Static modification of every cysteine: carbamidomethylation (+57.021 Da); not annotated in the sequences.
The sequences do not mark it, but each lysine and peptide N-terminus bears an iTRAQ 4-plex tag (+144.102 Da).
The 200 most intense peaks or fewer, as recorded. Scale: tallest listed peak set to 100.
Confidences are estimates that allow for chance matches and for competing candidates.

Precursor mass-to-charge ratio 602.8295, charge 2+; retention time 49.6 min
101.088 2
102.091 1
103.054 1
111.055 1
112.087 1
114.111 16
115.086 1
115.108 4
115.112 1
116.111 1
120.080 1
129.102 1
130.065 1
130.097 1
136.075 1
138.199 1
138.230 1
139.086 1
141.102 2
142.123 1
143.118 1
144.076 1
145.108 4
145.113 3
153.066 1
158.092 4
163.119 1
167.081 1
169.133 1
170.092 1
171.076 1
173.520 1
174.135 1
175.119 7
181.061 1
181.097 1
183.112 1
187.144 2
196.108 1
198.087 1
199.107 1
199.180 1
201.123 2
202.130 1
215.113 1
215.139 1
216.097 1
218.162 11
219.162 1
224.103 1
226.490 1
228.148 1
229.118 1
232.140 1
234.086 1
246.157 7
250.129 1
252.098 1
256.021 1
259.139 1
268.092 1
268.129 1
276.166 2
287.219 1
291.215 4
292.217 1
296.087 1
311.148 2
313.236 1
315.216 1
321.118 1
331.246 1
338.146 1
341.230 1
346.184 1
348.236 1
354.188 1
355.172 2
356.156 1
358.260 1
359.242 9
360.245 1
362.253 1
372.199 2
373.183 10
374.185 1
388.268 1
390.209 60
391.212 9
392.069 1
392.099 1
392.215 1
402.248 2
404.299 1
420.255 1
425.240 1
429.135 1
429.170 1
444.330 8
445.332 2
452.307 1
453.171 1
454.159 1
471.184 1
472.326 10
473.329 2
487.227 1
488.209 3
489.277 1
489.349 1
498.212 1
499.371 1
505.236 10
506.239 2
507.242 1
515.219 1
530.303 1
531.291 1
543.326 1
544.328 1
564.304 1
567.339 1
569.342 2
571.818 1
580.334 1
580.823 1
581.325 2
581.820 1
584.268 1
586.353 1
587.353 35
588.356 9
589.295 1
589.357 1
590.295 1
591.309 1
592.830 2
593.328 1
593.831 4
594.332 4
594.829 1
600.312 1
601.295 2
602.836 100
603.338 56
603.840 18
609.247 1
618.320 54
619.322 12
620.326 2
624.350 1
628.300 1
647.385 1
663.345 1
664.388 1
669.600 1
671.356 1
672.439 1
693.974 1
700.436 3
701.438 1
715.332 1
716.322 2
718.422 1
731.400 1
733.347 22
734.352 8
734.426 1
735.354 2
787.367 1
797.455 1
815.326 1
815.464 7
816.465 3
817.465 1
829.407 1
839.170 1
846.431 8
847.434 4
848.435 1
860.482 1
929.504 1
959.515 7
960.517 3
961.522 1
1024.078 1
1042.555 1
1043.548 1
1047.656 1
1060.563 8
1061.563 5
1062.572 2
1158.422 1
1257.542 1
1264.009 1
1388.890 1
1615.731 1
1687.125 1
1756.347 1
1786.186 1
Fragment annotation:
m/z 175.119: y1 +R
m/z 276.166: y2 +T
m/z 390.209: y3 +N
m/z 505.236: y4 +D
m/z 618.320: y5 +I
m/z 733.347: y6 +D
m/z 846.431: y7 +L
m/z 959.515: y8 +L
m/z 246.157: b1 +T
m/z 359.242: b2 +L
m/z 472.326: b3 +L
m/z 587.353: b4 +D
m/z 700.436: b5 +I
m/z 815.464: b6 +D
m/z 929.504: b7 +N
m/z 158.092: y1-NH3
m/z 259.139: y2-NH3
m/z 372.199: y3-H2O
m/z 373.183: y3-NH3
m/z 487.227: y4-H2O
m/z 488.209: y4-NH3
m/z 600.312: y5-H2O
m/z 715.332: y6-H2O
m/z 716.322: y6-NH3
m/z 829.407: y7-NH3
m/z 341.230: b2-H2O
m/z 569.342: b4-H2O
m/z 797.455: b6-H2O
m/z 218.162: a1
m/z 331.246: a2
m/z 444.330: a3
m/z 672.439: a5
m/z 593.831: precursor-H2O++
m/z 602.836: precursor++
m/z 198.087: int(NT-H2O)
m/z 201.123: int(LD-CO)
m/z 216.097: int(NT)
m/z 229.118: int(LD)
m/z 112.087: imm. R-NH3
m/z 145.108: whole tag
m/z 114.111: tag reporter
m/z 115.108: tag reporter
m/z 115.112: tag reporter
m/z 116.111: tag reporter
m/z 360.245: b2 isotope
m/z 374.185: y3-NH3 isotope
m/z 391.212: y3 isotope
m/z 392.215: y3 2nd isotope
m/z 445.332: a3 isotope
m/z 473.329: b3 isotope
m/z 506.239: y4 isotope
m/z 507.242: y4 2nd isotope
m/z 588.356: b4 isotope
m/z 589.357: b4 2nd isotope
m/z 594.332: precursor-H2O++ isotope
m/z 594.829: precursor-H2O++ 2nd isotope
m/z 603.338: precursor++ isotope
m/z 603.840: precursor++ 2nd isotope
m/z 619.322: y5 isotope
m/z 620.326: y5 2nd isotope
m/z 701.438: b5 isotope
m/z 734.352: y6 isotope
m/z 735.354: y6 2nd isotope
m/z 816.465: b6 isotope
m/z 817.465: b6 2nd isotope
m/z 847.434: y7 isotope
m/z 848.435: y7 2nd isotope
m/z 960.517: y8 isotope
m/z 961.522: y8 2nd isotope
Rank 1: TLLDIDNTR
Assignment confidence: 90%
Alternative assignments: none close
Formula: C48[13C]3H89N14[15N]O18 | Theoretical neutral mass: 1203.6581 Da | Mass error: -11.3 ppm | Bonds covered: 8 of 8 | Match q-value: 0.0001 | From protein: Keratin, type I cytoskeletal 9 (KRT9, P35527) | Location: 225-233 | Residues whose order the peaks leave open: none

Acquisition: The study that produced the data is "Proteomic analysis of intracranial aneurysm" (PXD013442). The sample was sourced from Homo sapiens. The proteins underwent trypsin digestion. Data were collected with HCD fragmentation on LTQ Orbitrap.